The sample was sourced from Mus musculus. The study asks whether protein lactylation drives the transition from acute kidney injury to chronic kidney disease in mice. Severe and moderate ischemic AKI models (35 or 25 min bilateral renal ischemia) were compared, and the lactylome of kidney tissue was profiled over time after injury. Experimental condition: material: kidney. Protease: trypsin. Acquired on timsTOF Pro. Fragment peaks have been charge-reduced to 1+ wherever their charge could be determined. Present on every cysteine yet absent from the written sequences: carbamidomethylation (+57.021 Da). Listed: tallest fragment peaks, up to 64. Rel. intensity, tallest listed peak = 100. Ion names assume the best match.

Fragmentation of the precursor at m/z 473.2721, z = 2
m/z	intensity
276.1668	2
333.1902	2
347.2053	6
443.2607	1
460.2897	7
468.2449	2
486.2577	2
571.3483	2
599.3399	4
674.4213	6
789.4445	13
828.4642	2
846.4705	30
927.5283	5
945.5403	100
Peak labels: precursor (945.5403); y7 (846.4705); y6 (789.4445); y4 (460.2897); y3 (347.2053); y5 (674.4213); b5 (599.3399); b4-H2O (468.2449); b4 (486.2577); y2 (276.1668); y7-H2O (828.4642); a5 (571.3483); y4-NH3 (443.2607)
First choice: VGDK[+86.0368]IATR [very likely, 90%]
Elemental formula: C40H72N12O14
Calculated monoisotopic mass: 944.5291 Da
Intensity explained: 96%
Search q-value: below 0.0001
Protein's organism: Mus musculus
Measured neutral mass: 944.530 Da